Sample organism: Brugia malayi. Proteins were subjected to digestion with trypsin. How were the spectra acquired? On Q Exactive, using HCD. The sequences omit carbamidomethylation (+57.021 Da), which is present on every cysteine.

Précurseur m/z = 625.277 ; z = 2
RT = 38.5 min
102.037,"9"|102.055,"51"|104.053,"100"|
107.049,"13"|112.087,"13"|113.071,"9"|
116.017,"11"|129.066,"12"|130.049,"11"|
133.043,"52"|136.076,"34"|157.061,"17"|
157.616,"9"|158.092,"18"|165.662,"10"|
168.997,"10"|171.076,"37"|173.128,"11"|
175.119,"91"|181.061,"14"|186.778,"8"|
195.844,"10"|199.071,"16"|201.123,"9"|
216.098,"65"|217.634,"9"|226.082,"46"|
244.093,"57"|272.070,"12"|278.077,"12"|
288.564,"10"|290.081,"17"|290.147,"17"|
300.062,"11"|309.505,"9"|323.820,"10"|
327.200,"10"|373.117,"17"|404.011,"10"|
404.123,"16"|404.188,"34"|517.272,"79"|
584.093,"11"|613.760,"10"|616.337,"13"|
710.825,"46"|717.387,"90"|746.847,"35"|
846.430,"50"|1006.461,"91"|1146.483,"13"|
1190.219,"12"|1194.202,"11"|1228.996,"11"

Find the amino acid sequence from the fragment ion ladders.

Precursor neutral mass is 1248.539 Da (m/z 625.277, charge state 2+).

Beginning at water plus a proton (19.018), read the y ions from the C-terminus:
y1 175.119: +156.101 = R
y2 290.147: +115.028 = D
y3 404.188: +114.041 = N
y4 517.272: +113.084 = L/I
y5 616.337: +99.065 = V
y6 717.387: +101.050 = T
y7 846.430: +129.043 = E
y8 1006.461: +160.031 = C(+57.02)
Interval from the last y ion to the full peptide (MH+): 243.09 = possibly D + Q, or E + N, or G + W

The b ladder begins at 1.007 (a proton) and is read from the N-terminus:
b2 244.093: +243.086 = possibly D + Q, or E + N, or G + W
b3 404.123: +160.030 = C(+57.02)

From these steps alone: [243.086 Da]CETVLNDR. L stands for leucine or isoleucine, which have the same mass.

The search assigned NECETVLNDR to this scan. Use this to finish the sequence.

Gap 243.086 -> NE (243.086)
The whole peptide comes to 1248.540 Da, against 1248.539 measured.

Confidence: 99%
Matched peaks:
y8+: 1006.461
y1+: 175.119
y6+: 717.387
y4+: 517.272
a2+: 216.098
b2+: 244.093
immonium C(cam): 133.043
immonium E: 102.055
y7+: 846.430
b2-H2O+: 226.082
y3+: 404.188
y1-NH3+: 158.092
y2+: 290.147
int(EC): 290.081
b3+: 404.123
immonium R-NH3: 112.087
y5+: 616.337
int(EC-H2O): 272.070
int(TV-CO): 173.128
int(VLN): 327.200
int(TV): 201.123